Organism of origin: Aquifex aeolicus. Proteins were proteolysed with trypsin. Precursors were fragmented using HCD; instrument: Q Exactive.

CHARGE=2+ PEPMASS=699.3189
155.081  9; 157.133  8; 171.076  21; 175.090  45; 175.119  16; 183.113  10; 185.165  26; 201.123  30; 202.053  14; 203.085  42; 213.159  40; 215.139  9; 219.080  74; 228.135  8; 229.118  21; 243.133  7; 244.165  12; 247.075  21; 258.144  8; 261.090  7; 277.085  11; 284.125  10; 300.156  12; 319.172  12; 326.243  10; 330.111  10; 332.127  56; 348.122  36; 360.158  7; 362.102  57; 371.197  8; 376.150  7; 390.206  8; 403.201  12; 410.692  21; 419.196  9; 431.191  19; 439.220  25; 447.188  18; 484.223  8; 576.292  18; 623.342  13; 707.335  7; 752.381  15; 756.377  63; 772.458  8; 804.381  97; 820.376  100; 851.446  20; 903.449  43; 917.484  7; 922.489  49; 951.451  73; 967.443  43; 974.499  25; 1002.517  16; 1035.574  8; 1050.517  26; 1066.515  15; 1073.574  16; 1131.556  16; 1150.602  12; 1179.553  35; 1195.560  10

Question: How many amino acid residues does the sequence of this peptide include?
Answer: The peptide is 12 residues long.

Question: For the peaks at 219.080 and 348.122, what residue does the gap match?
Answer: Difference 129.042, in line with glutamate (E) (residue mass 129.043).

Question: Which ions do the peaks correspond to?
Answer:
- y1+ +R, 175.119
- y3+ +GS, 319.172
- y4+ +A, 390.206
- y5+ +W, 576.292
- y6+ +M, 707.335
- y7+ +P, 804.381
- y8+ +F, 951.451
- y9+ +V, 1050.517
- y10+ +E, 1179.553
- b2+ +AM(+15.99), 219.080
- b3+ +E, 348.122
- b4+ +V, 447.188
- b2-CH4SO+, 155.081
- b3-CH4SO+, 284.125
- b3-H2O+, 330.111
- a4+, 419.196
- internal M(+15.99)EV, 376.150

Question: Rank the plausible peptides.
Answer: AM(+15.99)EVFPMWAGSR
Posterior probability: 85%
Could also be: AMEVFPM(+15.99)WAGSR - 10%

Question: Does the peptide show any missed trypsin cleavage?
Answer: It has none.